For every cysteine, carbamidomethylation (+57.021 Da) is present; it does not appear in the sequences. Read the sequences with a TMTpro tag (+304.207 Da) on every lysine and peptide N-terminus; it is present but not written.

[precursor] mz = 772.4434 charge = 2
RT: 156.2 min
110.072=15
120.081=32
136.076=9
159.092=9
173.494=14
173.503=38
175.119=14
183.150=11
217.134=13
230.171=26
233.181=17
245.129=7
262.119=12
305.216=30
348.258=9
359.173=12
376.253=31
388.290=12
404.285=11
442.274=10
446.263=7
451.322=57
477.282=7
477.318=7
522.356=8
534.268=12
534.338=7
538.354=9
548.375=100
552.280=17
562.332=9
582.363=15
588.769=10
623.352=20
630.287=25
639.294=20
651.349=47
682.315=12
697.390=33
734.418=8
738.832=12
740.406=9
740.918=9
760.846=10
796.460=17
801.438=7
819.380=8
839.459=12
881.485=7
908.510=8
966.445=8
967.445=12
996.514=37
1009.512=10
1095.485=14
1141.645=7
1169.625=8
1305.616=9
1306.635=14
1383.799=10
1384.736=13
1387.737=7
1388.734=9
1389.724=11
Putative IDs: {"AWATFDPK": "99%"}
Modified residues: only the fixed ones; Matched intensity: 34%; Cleavages seen: 6 of 7; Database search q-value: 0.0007; From protein: CST complex subunit CTC1 (Ctc1, Q5SUQ9); Residues: 561-568; Organism: Mus musculus; Observed mass: 1542.872 Da; Order not shown by the fragments: A3-T4
Fragment ions:
120.081: Imm-F
159.092: Imm-W
305.216: tag ion
348.258: a1
359.173: internal WAT
376.253: b1
451.322: y1
534.338: a2
548.375: y2
562.332: b2
734.418: b4
881.485: b5
996.514: b6

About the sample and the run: The sample originates from Mus musculus. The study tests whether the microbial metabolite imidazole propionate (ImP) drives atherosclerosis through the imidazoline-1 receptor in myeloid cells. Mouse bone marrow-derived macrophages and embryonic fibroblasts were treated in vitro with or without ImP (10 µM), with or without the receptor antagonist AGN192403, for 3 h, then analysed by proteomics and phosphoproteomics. Digestion: trypsin. Setup: Orbitrap Fusion, HCD.